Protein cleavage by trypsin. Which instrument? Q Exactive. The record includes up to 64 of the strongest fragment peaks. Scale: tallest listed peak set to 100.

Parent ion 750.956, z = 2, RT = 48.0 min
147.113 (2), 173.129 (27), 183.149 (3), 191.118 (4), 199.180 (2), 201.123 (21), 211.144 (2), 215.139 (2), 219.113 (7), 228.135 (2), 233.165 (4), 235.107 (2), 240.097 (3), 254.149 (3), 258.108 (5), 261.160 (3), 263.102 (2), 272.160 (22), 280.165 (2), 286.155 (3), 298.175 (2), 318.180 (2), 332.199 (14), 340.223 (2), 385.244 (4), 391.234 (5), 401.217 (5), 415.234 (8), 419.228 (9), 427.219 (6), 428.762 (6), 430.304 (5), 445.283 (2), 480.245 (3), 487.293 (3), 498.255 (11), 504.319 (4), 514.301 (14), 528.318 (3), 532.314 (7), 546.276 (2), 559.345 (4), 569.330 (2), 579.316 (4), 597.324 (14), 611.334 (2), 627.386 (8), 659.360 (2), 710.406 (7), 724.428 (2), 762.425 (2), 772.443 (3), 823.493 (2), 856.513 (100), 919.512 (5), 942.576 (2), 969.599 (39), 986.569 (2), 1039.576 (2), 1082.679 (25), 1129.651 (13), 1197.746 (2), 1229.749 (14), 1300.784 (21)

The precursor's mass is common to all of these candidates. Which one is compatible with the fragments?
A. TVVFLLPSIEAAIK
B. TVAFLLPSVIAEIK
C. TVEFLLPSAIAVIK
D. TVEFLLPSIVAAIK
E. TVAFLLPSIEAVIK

Which one? E, TVAFLLPSIEAVIK. b and y ions matched to peaks: 3 for A, 11 for B, 4 for C, 3 for D and 13 for E.

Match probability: 99%
Identified fragments: 856.513 is y8, 969.599 is y9, 173.129 is a2, 1082.679 is y10, 272.160 is b3, 201.123 is b2, 1300.784 is y12, 1229.749 is y11, 597.324 is internal PSIEAV, 514.301 is b5-H2O, 332.199 is internal AFL, 498.255 is internal PSIEA, 419.228 is b4, 627.386 is b6-H2O, 219.113 is internal AF, 532.314 is b5, 427.219 is internal PSIE, 428.762 is y8(2+), 391.234 is a4, 401.217 is b4-H2O, 430.304 is y4, 191.118 is internal AF-CO, 504.319 is a5, 233.165 is internal FL-CO, 559.345 is y5, 261.160 is internal FL, 183.149 is internal LP-CO, 254.149 is b3-H2O, 211.144 is internal LP, 280.165 is internal LPS-H2O, 298.175 is internal LPS, 318.180 is internal VAF, 445.283 is internal AFLL, 147.113 is y1